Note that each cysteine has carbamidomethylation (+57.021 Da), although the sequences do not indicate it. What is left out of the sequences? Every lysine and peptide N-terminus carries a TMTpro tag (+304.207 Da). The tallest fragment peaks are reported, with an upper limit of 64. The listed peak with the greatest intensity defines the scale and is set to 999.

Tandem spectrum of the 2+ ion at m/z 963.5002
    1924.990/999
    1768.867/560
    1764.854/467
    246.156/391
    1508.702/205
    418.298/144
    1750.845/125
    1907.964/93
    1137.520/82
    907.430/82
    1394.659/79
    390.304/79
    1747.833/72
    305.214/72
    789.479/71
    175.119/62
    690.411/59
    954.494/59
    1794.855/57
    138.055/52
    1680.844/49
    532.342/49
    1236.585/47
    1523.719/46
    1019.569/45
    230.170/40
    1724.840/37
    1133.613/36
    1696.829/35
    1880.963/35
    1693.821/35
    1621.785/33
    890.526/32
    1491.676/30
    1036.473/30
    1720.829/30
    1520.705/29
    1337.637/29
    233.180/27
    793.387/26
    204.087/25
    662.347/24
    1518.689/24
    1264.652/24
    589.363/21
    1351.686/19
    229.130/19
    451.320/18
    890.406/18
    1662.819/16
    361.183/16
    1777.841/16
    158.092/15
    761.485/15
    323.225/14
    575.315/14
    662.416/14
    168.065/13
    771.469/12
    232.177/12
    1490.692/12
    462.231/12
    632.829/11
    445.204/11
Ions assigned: y2 = 246.156, y14 = 1508.702, b1 = 418.298, y10 = 1137.520, y8 = 907.430, y13 = 1394.659, a1 = 390.304, cleaved tag = 305.214, b5 = 789.479, y1 = 175.119, b4 = 690.411, p-H2O 2+ = 954.494, b13 = 1680.844, b2 = 532.342, y11 = 1236.585, b7 = 1019.569, b8 = 1133.613, b6 = 890.526, y14-NH3 = 1491.676, y9 = 1036.473, y12 = 1337.637, y7 = 793.387, y6 = 662.347, b9 = 1264.652, b3 = 589.363, b10 = 1351.686, y2-NH3 = 229.130, y8-NH3 = 890.406, b13-H2O = 1662.819, y3 = 361.183, y1-NH3 = 158.092, a5 = 761.485, y5 = 575.315, a4 = 662.416, b5-H2O = 771.469, y14-H2O = 1490.692, y4 = 462.231, y4-NH3 = 445.204
Top hit: INGTVTENMSLTDAR
Estimated probability: 99%
Other candidates: none close
Chemical formula: C73[13C]7H137N21[15N]2O29S
Calculated mass: 1924.9849 Da
Error: +0.5 ppm
Share of listed intensity explained: 41%
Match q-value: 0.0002

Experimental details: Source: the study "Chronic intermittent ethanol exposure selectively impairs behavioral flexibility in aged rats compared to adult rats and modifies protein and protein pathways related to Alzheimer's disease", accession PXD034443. The sample was sourced from Rattus norvegicus. Sample details: material: hippocampus; time: aged (70 weeks old at start); tmt mix: ethanol gavage and water gavage rats; fraction: 22. Digestion of the proteins employed trypsin. Instrument: Q Exactive HF.